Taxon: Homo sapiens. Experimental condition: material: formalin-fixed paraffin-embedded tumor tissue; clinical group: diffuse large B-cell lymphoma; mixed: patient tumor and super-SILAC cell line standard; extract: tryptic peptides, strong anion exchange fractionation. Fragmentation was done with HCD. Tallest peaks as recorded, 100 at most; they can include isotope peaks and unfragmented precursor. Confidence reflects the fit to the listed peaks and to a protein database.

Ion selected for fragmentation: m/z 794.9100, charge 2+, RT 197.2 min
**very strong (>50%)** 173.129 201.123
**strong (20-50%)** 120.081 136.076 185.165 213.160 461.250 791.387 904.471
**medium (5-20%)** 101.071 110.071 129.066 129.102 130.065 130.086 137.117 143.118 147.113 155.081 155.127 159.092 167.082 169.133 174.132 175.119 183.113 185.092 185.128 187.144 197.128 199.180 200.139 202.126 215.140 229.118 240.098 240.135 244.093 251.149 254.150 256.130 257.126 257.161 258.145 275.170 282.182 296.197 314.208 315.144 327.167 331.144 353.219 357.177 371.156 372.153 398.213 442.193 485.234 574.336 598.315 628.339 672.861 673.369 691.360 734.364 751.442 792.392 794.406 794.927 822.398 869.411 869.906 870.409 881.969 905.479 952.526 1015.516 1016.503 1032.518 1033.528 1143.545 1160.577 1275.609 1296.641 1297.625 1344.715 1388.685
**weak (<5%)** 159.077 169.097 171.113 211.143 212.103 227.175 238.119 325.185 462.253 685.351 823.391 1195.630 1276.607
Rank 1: TVLDQQLGC[Carbamidomethyl]LWQK
Posterior probability: 0.99
Lower-ranked matches: -
Elemental formula: C70H113N19O21S
Precursor mass error: -1.6 ppm
Cleavages seen: 11 of 12
Neutral mass: 1587.805 Da
Order not fixed by the main ion series: T1-V2
Labelled peaks:
101.07  imm(Q)
129.10  y1-H2O
130.09  y1-NH3
143.12  int(LG-CO)
147.11  y1
159.09  imm(W)
171.11  int(LG)
173.13  a2
174.13  a2 13C
183.11  b2-H2O
185.17  int(VL-CO)
201.12  b2
202.13  b2 13C
213.16  int(VL)
229.12  int(LD)
244.09  int(DQ)
257.13  int(QQ)
257.16  y2-H2O
258.15  y2-NH3
275.17  y2
296.20  b3-H2O
314.21  b3
315.14  int(WQ)
331.14  int(LGC[Carbamidomethyl])
357.18  int(LDQ)
372.15  int(DQQ)
461.25  y3
462.25  y3 13C
485.23  int(LDQQ)
574.34  y4
685.35  b6
734.36  y5
791.39  y6
792.39  y6 13C
904.47  y7
905.48  y7 13C
1015.52  y8-NH3
1032.52  y8
1033.53  y8 13C
1143.55  y9-NH3
1160.58  y9
1275.61  y10
1276.61  y10 13C
1296.64  b11-H2O
1297.63  b11-NH3
1388.69  y11